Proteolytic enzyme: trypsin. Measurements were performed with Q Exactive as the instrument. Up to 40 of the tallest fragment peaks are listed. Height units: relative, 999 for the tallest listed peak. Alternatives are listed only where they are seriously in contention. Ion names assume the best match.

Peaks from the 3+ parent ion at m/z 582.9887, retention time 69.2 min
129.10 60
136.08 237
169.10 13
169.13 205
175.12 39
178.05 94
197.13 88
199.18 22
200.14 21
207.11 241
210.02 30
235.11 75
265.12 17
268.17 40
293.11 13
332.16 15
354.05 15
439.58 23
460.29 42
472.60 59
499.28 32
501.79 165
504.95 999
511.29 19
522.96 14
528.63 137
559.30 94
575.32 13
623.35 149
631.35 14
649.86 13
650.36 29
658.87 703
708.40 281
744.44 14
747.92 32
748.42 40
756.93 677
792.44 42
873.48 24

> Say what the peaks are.
175.12 (y1); 460.29 (y4); 575.32 (y5); 501.79 (y9^2); 559.30 (y10^2); 623.35 (y11^2); 658.87 (y12^2); 708.40 (y13^2); 472.60 (y13^3); 756.93 (y14^2); 504.95 (y14^3); 792.44 (y15^2); 528.63 (y15^3); 235.11 (b2); 332.16 (b3); 649.86 (y12-H2O^2); 650.36 (y12-NH3^2); 747.92 (y14-H2O^2); 748.42 (y14-NH3^2); 207.11 (a2); 169.10 (int(AP)); 169.13 (int(PV-CO)); 197.13 (int(PV)); 200.14 (int(AK)); 268.17 (int(APV)); 511.29 (int(PVAKD)); 136.08 (Y immonium)

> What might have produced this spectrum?
YAPVAKDLASRDVVSR
Conf.: very strong